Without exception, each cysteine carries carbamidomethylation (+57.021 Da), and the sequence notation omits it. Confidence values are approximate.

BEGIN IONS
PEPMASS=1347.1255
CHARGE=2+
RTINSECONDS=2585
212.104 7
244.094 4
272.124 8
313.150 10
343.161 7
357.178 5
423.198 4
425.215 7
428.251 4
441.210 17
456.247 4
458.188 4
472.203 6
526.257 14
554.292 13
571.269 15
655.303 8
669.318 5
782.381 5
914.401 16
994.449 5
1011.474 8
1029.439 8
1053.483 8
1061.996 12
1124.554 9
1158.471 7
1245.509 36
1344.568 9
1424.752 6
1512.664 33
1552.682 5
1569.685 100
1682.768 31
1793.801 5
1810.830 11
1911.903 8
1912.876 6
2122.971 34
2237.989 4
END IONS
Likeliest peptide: VGDALDPNTQIGPAVSEDQMETSYR 99%
Calculated mass: 2692.2286 Da; Precursor mass error: +2.9 ppm; Explained intensity: 94%; Bond coverage: 17 of 24; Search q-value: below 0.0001; From protein: Alpha-ketoglutaric semialdehyde dehydrogenase xylA (xylA, A0A0H3C801); Location: 310-334; Precursor neutral mass: 2692.236 Da; Order not fixed by the main ion series: V1-D3, P7-N8, P13-A14, Q19-M20, S23-R25
Fragment assignments: [(212.104, "PN internal"), (244.094, "DQ internal"), (272.124, "b3"), (313.150, "PNT internal"), (343.161, "b4"), (357.178, "GDAL internal"), (425.215, "y3"), (428.251, "a5"), (441.210, "PNTQ internal"), (456.247, "b5"), (526.257, "y4"), (554.292, "PNTQI internal"), (571.269, "b6"), (655.303, "y5"), (782.381, "b8"), (914.401, "y7"), (994.449, "b10-NH3"), (1011.474, "b10"), (1029.439, "y8"), (1053.483, "y19-NH3++"), (1061.996, "y19++"), (1124.554, "b11"), (1158.471, "y9"), (1245.509, "y10"), (1344.568, "y11"), (1512.664, "y13"), (1552.682, "y14-NH3"), (1569.685, "y14"), (1682.768, "y15"), (1793.801, "y16-NH3"), (1810.830, "y16"), (1911.903, "y17"), (2122.971, "y19"), (2237.989, "y20")]

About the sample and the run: Organism(s): Caulobacter vibrioides. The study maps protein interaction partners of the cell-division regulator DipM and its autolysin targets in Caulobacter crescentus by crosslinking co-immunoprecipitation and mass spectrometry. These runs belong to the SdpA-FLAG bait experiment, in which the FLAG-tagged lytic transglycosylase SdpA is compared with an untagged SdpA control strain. Sample details: strain: NA1000 derivative; material: cells; extract: anti-FLAG co-immunoprecipitation after formaldehyde crosslinking. Digestion: trypsin. The measurements used Q Exactive Plus as the mass spectrometer and HCD for fragmentation.